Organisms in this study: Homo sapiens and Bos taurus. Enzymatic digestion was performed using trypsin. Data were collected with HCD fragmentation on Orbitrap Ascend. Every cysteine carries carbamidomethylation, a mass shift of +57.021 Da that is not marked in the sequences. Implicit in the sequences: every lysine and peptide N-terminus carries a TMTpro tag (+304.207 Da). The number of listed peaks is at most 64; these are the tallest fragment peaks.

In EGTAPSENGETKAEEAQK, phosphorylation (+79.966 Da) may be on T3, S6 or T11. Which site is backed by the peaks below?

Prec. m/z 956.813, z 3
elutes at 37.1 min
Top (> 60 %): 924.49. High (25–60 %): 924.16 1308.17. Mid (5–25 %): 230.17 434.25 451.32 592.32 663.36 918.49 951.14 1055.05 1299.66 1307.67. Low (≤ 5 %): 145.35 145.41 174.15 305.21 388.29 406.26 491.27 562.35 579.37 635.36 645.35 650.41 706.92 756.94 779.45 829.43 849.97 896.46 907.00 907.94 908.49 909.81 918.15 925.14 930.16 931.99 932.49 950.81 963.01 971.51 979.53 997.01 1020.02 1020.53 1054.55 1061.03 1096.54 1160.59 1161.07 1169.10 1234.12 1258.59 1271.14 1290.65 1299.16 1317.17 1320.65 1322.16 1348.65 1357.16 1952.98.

b3 at 592.32 and b4 at 663.36 can be matched with the modification on S6, but not with it on T3. What is seen for y8++ at 756.94, y10++ at 849.97 and y11++ at 907.00 fits S6 and does not fit T11. The site of modification is S6; the peptide is EGTAPS(ph)ENGETKAEEAQK.

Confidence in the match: 99%
Assignments:
| m/z | ion |
|---|---|
| 305.21 | tag ion |
| 406.26 | a1 |
| 434.25 | b1 |
| 451.32 | y1 |
| 491.27 | b2 |
| 562.35 | y2-NH3 |
| 579.37 | y2 |
| 592.32 | b3 |
| 635.36 | a4 |
| 645.35 | b4-H2O |
| 650.41 | y3 |
| 663.36 | b4 |
| 756.94 | y8++ |
| 779.45 | y4 |
| 829.43 | b6-H3PO4 |
| 849.97 | y10++ |
| 896.46 | b12-H3PO4++ |
| 907.00 | y11++ |
| 908.49 | y5 |
| 924.16 | prec-H3PO4+++ |
| 924.49 | prec-H3PO4+++ isotope |
| 931.99 | b13-H3PO4++ |
| 932.49 | b13-H3PO4++ isotope |
| 950.81 | prec-H2O+++ |
| 951.14 | prec-NH3+++ |
| 963.01 | y12-NH3++ |
| 971.51 | y12++ |
| 979.53 | y6 |
| 1054.55 | y14-H3PO4++ |
| 1055.05 | y14-H3PO4++ isotope |
| 1061.03 | b15-H3PO4++ |
| 1096.54 | b16-H3PO4++ |
| 1169.10 | y17-H3PO4++ |